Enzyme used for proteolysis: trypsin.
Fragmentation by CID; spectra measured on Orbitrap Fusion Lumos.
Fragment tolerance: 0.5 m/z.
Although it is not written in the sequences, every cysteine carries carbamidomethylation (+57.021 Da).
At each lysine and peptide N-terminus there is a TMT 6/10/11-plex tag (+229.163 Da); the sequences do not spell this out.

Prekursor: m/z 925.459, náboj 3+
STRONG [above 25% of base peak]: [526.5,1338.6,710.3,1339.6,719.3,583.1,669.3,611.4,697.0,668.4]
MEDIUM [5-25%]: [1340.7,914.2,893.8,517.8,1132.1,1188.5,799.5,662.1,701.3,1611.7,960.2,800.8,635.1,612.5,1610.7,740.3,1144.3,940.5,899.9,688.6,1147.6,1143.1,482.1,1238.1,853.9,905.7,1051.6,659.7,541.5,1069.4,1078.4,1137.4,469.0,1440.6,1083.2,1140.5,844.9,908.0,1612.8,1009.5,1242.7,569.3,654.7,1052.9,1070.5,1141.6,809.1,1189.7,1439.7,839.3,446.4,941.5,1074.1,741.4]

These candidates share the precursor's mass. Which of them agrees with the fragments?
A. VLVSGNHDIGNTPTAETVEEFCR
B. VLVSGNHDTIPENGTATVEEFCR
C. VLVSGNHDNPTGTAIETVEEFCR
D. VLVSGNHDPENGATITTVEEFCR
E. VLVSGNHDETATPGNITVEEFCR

Choice A, VLVSGNHDIGNTPTAETVEEFCR.

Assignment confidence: firm, 99%
Marked peaks: b8++ = 526.5; y11 = 1338.6; y11 13C = 1339.6; b12++ = 719.3; b9++ = 583.1; y11++ = 669.3; y4 or b10++ = 611.4; b11++ = 668.4; b6 = 799.5; y14 13C = 1611.7; y14 = 1610.7; y5 = 740.3; y7 = 940.5; b9-NH3 or b20++ = 1147.6; y3 = 482.1; b8 = 1051.6; y17+++ or b11-H2O++ = 659.7; b3 = 541.5; y8 = 1069.4; b7++ = 469.0; y9 = 1140.5; y8 13C = 1070.5; y9 13C = 1141.6; b14-H2O++ = 809.1; y12 = 1439.7; y6 = 839.3; y7 13C = 941.5; y5 13C = 741.4